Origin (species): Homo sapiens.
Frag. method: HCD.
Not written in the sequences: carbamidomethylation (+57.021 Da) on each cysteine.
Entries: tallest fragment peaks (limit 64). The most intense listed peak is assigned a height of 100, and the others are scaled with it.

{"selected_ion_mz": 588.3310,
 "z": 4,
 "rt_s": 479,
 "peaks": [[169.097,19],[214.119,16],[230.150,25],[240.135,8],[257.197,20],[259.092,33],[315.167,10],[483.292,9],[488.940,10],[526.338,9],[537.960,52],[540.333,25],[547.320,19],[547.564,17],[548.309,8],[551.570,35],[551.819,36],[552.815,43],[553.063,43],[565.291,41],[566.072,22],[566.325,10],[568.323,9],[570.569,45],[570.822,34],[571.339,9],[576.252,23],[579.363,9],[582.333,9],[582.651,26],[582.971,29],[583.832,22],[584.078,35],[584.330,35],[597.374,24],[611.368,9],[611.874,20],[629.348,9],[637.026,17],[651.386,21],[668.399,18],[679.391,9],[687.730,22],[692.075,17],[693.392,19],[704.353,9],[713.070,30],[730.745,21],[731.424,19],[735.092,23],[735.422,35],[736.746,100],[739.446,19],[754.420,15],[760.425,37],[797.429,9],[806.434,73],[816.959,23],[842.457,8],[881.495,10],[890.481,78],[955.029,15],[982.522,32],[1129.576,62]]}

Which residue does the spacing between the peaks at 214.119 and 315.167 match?
The observed gap, 101.048, agrees with the residue mass of threonine (T), 101.048.

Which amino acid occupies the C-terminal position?
Glutamate, i.e. E.

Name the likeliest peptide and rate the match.
* AAATKKPAPEKKPAEKKPTTEE: 99%

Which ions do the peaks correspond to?
  169.10 int. PA
  214.12 b3
  230.15 int. TK
  257.20 int. KK
  259.09 y2-H2O
  315.17 b4
  483.29 int. PEKK
  537.96 y14^3
  547.32 b11^2
  552.82 y20^4
  553.06 y20^4 isotope
  565.29 y10^2
  570.57 y21^4
  570.82 y21^4 isotope
  576.25 y5
  583.83 prec-H2O^4
  584.08 prec-NH3^4
  584.33 prec-NH3^4 isotope
  611.37 b12^2
  651.39 b7-NH3
  679.39 y18^3
  692.08 b20^3
  693.39 y12^2
  704.35 y6
  713.07 y19^3
  735.09 b21^3
  735.42 b21^3 isotope
  736.75 y20^3
  739.45 b8
  760.43 y21^3
  797.43 y14-H2O^2
  806.43 y14^2
  890.48 y16^2
  1129.58 y10